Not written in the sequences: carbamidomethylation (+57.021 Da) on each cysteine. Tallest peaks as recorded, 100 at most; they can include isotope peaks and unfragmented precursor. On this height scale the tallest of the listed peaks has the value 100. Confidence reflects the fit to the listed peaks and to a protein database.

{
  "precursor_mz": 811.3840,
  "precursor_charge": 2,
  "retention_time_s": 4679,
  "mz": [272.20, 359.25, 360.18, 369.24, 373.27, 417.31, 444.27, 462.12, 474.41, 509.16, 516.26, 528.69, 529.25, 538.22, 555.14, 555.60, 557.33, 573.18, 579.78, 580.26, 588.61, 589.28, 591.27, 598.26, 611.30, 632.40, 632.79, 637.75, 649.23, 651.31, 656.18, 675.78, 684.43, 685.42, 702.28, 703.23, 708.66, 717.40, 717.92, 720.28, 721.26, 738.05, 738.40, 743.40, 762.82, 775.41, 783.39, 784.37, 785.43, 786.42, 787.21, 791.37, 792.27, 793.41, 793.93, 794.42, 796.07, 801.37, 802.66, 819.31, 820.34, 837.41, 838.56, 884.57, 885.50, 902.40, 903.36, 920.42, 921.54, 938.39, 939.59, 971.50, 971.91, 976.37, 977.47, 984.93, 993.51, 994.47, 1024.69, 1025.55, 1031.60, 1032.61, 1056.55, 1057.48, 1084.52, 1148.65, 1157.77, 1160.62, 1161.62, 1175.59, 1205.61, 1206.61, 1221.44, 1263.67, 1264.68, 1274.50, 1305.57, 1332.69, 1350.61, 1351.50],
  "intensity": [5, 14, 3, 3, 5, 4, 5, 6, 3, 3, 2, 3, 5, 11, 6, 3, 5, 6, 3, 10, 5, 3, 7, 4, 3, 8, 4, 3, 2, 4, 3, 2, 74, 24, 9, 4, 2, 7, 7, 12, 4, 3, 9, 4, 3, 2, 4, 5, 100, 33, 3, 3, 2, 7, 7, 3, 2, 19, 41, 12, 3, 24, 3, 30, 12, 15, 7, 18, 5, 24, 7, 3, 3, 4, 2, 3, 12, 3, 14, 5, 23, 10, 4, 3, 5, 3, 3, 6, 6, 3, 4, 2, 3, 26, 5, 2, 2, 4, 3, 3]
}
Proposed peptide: STTGDEFVTPLDSPR (very strong)
PTMs: none | Calculated mass: 1620.7631 Da | Cleavages seen: 8 of 14 | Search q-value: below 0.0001 | Organism: Prymnesium parvum | Measured neutral mass: 1620.753 Da | Stretches of unproven order: S1-D5, P10-L11, P14-R15
What each peak is:
- 359.25: y3
- 474.41: y4
- 684.43: y6
- 785.43: y7
- 884.57: y8
- 1031.60: y9
- 1160.62: y10
- 591.27: b6
- 738.40: b7
- 837.41: b8
- 938.39: b9
- 1148.65: b11
- 1263.67: b12
- 1350.61: b13
- 444.27: b5-18
- 573.18: b6-18
- 720.28: b7-18
- 819.31: b8-18
- 920.42: b9-18
- 802.66: precursor-18^2+
- 360.18: y3 13C
- 685.42: y6 13C
- 721.26: b7-18 13C
- 786.42: y7 13C
- 820.34: b8-18 13C
- 838.56: b8 13C
- 885.50: y8 13C
- 921.54: b9-18 13C
- 1032.61: y9 13C
- 1264.68: b12 13C
- 1351.50: b13 13C

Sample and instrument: Sample: Prymnesium parvum. Experimental condition: strain: 12B1; material: lyophilized cell pellet; extract: tryptic peptides (urea/SDS lysate). Digestion: trypsin. Acquisition details: instrument Orbitrap Fusion, fragmentation CID. Fragment m/z values are accurate only to about 0.5.